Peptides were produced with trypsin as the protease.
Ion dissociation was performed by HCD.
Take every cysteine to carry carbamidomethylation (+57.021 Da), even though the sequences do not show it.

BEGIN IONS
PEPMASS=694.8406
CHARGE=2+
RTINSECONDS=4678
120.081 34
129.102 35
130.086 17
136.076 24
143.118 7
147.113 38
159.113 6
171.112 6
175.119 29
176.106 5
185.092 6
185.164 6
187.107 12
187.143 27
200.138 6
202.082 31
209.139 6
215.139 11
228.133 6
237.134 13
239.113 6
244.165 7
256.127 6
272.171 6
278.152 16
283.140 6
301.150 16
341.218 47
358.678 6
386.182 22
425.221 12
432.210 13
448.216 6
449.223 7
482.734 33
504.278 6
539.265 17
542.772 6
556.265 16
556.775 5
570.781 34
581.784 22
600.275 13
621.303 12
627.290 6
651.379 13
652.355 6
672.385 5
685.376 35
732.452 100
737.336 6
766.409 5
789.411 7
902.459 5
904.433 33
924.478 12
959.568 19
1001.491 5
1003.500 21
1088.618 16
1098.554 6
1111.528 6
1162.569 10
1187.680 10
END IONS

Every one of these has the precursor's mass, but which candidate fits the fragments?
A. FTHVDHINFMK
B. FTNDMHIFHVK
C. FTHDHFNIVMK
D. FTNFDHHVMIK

Choose A, FTHVDHINFMK.

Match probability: 99%
Peak assignments: F immonium 120.081, y1-H2O+ 129.102, y1-NH3+ 130.086, y1+ 147.113, y2+ 278.152, b3+ 386.182, y3+ 425.221, b8++ 482.734, y4+ 539.265, b9++ 556.265, y9++ 570.781, b5+ 600.275, y10++ 621.303, y5+ 652.355, b6+ 737.336, y6+ 789.411, y7+ 904.433, y8+ 1003.500, b9+ 1111.528